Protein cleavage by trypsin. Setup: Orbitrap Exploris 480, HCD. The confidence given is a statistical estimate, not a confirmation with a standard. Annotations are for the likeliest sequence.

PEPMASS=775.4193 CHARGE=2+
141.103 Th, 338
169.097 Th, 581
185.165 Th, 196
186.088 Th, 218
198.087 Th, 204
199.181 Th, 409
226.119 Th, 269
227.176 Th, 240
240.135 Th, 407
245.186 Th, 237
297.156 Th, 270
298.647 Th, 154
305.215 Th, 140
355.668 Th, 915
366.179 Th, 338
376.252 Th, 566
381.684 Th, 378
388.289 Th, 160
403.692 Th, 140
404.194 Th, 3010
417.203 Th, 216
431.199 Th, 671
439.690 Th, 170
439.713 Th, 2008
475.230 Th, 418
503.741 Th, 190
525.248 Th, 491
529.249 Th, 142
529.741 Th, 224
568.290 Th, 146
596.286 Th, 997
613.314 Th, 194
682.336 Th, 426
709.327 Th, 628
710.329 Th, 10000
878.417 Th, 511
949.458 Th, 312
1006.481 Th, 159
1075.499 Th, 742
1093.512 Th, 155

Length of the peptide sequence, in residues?
Peptide length = 13 residues.

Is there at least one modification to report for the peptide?
Yes, it carries a TMTpro tag on the N-terminus and methylthio (MMTS) blocking on C2.

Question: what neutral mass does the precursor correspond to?
It comes to 1548.824 Da, via (m/z − 1.00728) × 2.

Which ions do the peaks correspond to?
245.19 = y2, 376.25 = b1, 525.25 = b2, 596.29 = b3, 710.33 = b4, 878.42 = b6, 949.46 = b7, 1006.48 = b8, 1093.51 = b9, 227.18 = y2-18, 1075.50 = b9-18, 568.29 = a3, 682.34 = a4, 141.10 = internal PA-28, 169.10 = internal PA, 186.09 = internal AN, 240.14 = internal PAA, 297.16 = internal PAAG, 305.22 = whole tag

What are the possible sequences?
[TMTpro]-AC[Methylthio]ANPAAGSVILL
Estimated probability: 99%

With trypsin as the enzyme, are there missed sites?
No missed cleavages.

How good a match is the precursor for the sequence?
The calculated value is m/z 775.4237, and the resulting error is -5.7 ppm.

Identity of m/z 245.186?
The peak at m/z 245.186 is the ion y2, which here means the last 2 residues (LL), charge 1+.